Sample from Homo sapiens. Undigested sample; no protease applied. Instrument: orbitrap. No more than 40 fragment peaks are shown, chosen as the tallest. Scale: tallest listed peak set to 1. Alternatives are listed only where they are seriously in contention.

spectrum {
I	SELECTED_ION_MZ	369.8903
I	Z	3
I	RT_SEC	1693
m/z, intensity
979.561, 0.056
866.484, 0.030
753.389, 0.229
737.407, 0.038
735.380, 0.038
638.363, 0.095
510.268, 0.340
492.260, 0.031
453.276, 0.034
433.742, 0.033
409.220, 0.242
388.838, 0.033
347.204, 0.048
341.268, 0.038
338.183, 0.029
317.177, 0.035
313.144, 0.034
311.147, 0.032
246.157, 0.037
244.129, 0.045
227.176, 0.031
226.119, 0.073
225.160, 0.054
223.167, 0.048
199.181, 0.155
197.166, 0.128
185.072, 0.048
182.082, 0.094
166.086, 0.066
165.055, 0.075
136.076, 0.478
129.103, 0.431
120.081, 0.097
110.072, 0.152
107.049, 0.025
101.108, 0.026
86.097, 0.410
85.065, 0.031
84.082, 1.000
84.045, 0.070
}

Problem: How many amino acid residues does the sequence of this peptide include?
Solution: 9 residues.

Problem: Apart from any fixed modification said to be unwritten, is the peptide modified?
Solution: No reportable modification.

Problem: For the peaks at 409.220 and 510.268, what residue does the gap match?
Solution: For a gap of 101.048, the match is threonine (T), with residue mass 101.048.

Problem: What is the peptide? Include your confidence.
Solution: KILDKTRFS (99%)

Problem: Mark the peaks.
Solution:
- imm K-17, 84.082
- imm L/I, 86.097
- a1, 101.108
- imm F, 120.081
- b2-17, 225.160
- y3, 409.220
- y7^2, 433.742
- b4-17, 453.276
- y4-18, 492.260
- y4, 510.268
- y5, 638.363
- y6-18, 735.380
- y6, 753.389
- y8, 979.561

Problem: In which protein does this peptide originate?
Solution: Rap guanine nucleotide exchange factor 6 (RAPGEF6, Q8TEU7), residues 678 to 686.